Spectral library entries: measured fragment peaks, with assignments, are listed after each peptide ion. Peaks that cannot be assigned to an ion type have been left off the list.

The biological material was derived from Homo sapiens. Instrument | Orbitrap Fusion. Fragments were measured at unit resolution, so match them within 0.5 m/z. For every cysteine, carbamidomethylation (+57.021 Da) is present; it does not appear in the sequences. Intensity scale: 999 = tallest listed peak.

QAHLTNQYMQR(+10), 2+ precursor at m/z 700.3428
136.1 36 imm(Y)
172.1 56 a2
182.1 163 b2-H2O
185.1 173 y1
295.2 56 y2-H2O
313.2 52 y2
319.2 152 b3-H2O
320.1 385 b3-NH3
337.2 263 b3
426.2 40 y3-H2O
432.2 35 b4-H2O
433.2 74 b4-NH3
444.2 68 y3
450.2 39 b4
534.2 34 b5-NH3
601.0 330 y9²⁺
607.3 105 y4
636.5 53 y10²⁺
691.2 158 precursor-H2O²⁺
735.3 104 y5
776.4 45 b7-NH3
832.3 37 y6-NH3
849.3 279 y6
850.4 106 y6 13C
932.4 61 y7-H2O
933.3 84 y7-NH3
939.5 38 b8-NH3
950.4 999 y7
951.4 439 y7 13C
1045.4 59 y8-H2O
1046.5 82 y8-NH3
1063.5 673 y8
1064.4 310 y8 13C
1200.5 216 y9
1201.5 165 y9 13C
Probability correct: 99%

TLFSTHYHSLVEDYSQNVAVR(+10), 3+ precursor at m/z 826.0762
185.1 323 y1
187.1 999 a2
215.1 399 b2
284.1 141 y2
355.2 189 y3
494.3 141 b8²⁺
537.7 281 b9²⁺
568.3 206 y5
585.4 153 b10-H2O²⁺
696.3 226 y6
783.4 474 y7
784.4 197 y7 13C
820.4 120 precursor-H2O³⁺
946.4 361 y8
947.5 228 y8 13C
964.2 139 y16²⁺
1061.4 333 y9
1062.5 169 y9 13C
1131.7 317 y19²⁺
1190.5 465 y10
1191.5 253 y10 13C
1289.5 245 y11
1290.6 188 y11 13C
1489.6 138 y13
1626.7 146 y14
Probability correct: 99%